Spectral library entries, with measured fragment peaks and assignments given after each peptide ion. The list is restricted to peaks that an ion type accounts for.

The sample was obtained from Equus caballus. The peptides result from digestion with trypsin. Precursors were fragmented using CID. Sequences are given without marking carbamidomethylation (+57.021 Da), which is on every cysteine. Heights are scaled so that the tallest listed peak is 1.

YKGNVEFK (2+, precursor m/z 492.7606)
84.080 (0.79)[immonium K-NH3] 129.102 (1.00)[y1-H2O] 136.075 (0.19)[immonium Y] 147.112 (0.56)[y1] 275.139 (0.31)[b2-NH3] 292.159 (0.19)[b2]
294.182 (0.47)[y2] 349.186 (0.12)[b3] 402.718 (0.25)[y7-NH3^2] 483.753 (0.21)[p-H2O^2] 484.238 (0.14)[p-NH3^2] 619.305 (0.07)[y5-NH3]
674.301 (0.12)[b6-NH3] 676.340 (0.10)[y6-NH3] 691.334 (0.23)[b6] 693.349 (0.81)[y6] 821.449 (0.23)[y7]
Confidence in the match: 99%

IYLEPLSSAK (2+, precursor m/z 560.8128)
86.095 (0.49)[immonium L/I] 136.075 (0.77)[immonium Y] 249.157 (1.00)[a2] 277.154 (1.00)[b2] 390.236 (0.34)[b3] 602.348 (0.39)[y6]
731.384 (0.10)[y7] 816.464 (0.06)[b7] 844.470 (0.49)[y8] 1007.545 (0.15)[y9]
Confidence in the match: 99%